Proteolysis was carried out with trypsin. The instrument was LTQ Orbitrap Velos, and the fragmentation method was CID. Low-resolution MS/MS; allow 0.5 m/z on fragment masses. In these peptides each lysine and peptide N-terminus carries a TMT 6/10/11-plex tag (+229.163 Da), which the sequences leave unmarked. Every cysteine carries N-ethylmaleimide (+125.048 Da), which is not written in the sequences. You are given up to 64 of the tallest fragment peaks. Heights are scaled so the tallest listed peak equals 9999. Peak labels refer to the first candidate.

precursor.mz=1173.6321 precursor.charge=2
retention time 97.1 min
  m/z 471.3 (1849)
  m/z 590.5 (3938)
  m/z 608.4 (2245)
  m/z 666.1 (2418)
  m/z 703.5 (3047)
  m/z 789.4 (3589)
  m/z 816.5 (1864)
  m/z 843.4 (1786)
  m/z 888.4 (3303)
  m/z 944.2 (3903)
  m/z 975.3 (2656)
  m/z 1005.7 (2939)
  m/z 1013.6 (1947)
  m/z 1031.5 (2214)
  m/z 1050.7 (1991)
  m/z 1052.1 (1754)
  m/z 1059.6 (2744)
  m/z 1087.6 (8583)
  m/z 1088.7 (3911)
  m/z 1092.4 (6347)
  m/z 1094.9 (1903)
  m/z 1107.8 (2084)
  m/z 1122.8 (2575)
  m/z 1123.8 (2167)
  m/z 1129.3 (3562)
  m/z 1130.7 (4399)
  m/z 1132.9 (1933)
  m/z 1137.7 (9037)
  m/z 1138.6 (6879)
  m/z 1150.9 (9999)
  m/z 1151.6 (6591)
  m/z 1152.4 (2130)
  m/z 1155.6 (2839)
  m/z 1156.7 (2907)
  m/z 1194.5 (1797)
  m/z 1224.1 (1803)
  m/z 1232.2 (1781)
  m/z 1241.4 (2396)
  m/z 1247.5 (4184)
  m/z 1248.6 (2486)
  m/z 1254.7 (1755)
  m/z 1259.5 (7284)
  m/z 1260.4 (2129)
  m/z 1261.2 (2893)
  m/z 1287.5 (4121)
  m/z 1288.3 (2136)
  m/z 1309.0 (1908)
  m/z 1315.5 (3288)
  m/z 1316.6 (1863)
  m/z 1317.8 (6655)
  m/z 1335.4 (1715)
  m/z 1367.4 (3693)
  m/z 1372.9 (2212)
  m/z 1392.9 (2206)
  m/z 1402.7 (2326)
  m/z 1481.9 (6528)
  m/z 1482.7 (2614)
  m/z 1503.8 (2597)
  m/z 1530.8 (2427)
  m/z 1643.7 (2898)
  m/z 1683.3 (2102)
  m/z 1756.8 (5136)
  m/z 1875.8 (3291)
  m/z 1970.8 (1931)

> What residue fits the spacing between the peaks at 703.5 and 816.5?
The interval measures 113.0 and matches leucine or isoleucine (L/I), residue mass 113.1.

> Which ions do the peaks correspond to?
y3 590.5 | y4 703.5 | y5 816.5 | y8 1087.6 | y9 1315.5 | y10 1402.7 | y11 1503.8 | y14 1875.8 | b2 471.3 | b5 843.4 | b6 944.2 | b7 1031.5 | b8 1259.5 | b11 1530.8 | b12 1643.7 | b13 1756.8 | b15 1970.8 | b8-H2O 1241.4 | y8 13C 1088.7 | b8 13C 1260.4 | y9 13C 1316.6

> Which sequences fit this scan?
LQGSCTSCPSSIITLK, 0.99

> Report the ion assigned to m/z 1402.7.
mz=1402.7; ion=y10; description=the last 10 residues (SCPSSIITLK), charge 1+

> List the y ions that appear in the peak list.
y3, y4, y5, y8, y9, y10, y11 and y14.

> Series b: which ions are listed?
b2, b5, b6, b7, b8, b11, b12, b13 and b15.